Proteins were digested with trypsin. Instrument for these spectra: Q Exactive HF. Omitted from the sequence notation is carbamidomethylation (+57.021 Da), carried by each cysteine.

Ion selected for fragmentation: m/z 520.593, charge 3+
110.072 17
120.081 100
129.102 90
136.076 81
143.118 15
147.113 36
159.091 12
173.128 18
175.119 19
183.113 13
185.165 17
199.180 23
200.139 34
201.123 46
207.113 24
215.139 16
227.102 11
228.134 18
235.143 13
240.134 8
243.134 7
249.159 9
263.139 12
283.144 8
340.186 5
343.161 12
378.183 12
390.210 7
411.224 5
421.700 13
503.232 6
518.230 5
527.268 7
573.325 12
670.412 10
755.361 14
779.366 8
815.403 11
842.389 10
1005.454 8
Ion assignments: y1 175.119 | y4 390.210 | y5 527.268 | y7 755.361 | y7(2+) 378.183 | y8 842.389 | y8(2+) 421.700 | y9 1005.454 | y9(2+) 503.232 | b3 343.161 | a2 201.123 | immonium H 110.072 | immonium Y 136.076
Candidates: {"DLNIVYSPMHGTGR": "99%"}
Mods: none; Elemental formula: C67H106N20O21S; Share of listed intensity explained: 32%; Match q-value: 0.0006; Order not fixed by the main ion series: D1-N3, I4-V5, P8-M9, G11-G13